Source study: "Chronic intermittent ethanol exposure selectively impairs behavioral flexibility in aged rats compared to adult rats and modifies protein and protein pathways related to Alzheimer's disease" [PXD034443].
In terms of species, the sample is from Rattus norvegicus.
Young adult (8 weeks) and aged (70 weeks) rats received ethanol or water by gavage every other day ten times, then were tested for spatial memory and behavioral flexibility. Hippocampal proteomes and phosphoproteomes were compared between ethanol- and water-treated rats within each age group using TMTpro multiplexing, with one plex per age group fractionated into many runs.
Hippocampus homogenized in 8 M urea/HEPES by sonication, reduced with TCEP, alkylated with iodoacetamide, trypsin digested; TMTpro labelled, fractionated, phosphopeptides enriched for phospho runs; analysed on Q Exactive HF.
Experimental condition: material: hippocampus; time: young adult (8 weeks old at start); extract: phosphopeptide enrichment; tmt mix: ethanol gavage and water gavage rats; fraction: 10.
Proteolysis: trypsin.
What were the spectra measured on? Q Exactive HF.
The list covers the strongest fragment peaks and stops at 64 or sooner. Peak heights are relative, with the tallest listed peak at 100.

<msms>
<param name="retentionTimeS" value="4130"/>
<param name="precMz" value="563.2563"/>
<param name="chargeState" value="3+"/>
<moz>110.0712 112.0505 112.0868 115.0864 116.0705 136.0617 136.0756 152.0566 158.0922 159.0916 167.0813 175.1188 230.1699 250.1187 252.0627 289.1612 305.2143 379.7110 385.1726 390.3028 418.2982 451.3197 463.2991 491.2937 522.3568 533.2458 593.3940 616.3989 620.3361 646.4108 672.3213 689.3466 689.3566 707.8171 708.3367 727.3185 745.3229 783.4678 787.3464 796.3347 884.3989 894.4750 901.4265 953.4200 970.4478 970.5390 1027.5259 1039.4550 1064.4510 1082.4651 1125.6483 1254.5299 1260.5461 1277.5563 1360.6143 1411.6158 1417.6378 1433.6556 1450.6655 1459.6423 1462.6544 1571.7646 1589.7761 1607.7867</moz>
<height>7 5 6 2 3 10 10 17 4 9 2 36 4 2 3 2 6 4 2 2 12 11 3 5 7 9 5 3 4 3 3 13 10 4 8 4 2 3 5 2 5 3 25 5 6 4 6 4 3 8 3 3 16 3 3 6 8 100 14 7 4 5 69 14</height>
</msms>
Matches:
* [TMTpro]-WES[Phospho]PDRGWDR 99%
Mods: a TMTpro tag on the N-terminus and phosphorylation on S3 | Formula: C65[13C]7H104N19[15N]2O24P | Precursor mass error: -0.3 ppm | Intensity explained: 26% | Neutral mass: 1686.747 Da | Order not fixed by the main ion series: P4-D5, G7-D9
Labelled peaks: y1 175.1188 | y7 901.4265 | y5 689.3466 | b3-H3PO4 689.3566 | y4 533.2458 | immonium W 159.0916 | b9-H3PO4²⁺ 708.3367 | intact tag 305.2143 | immonium R-NH3 112.0868 | y8-H3PO4 970.4478 | b1 491.2937 | b2 620.3361 | internal-PDRGWD 727.3185 | y1-NH3 158.0922 | y5-NH3 672.3213 | a1 463.2991